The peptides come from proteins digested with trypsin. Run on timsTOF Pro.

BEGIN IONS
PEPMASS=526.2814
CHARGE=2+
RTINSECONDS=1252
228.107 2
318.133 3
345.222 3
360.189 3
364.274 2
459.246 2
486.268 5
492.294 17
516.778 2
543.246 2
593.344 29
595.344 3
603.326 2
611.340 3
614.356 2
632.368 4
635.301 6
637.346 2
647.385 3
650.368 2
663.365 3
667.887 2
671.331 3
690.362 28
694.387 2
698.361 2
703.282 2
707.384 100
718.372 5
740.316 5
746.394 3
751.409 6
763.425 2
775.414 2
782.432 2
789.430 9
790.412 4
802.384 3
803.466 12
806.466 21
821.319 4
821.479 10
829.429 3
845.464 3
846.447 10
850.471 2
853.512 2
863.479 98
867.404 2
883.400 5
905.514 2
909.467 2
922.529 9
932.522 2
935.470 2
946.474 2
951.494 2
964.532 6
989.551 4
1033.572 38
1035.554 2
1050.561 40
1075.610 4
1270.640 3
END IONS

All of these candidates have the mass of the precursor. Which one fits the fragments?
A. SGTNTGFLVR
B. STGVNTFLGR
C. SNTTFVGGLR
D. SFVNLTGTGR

STGVNTFLGR, labeled B.

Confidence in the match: 99%
Identified fragments: 707.384: y6 | 863.479: y8 | 593.344: y5 | 690.362: y6-NH3 | 806.466: y7 | 492.294: y4 | 846.447: y8-NH3 | 789.430: y7-NH3 | 964.532: y9 | 345.222: y3 | 845.464: y8-H2O | 543.246: b6-NH3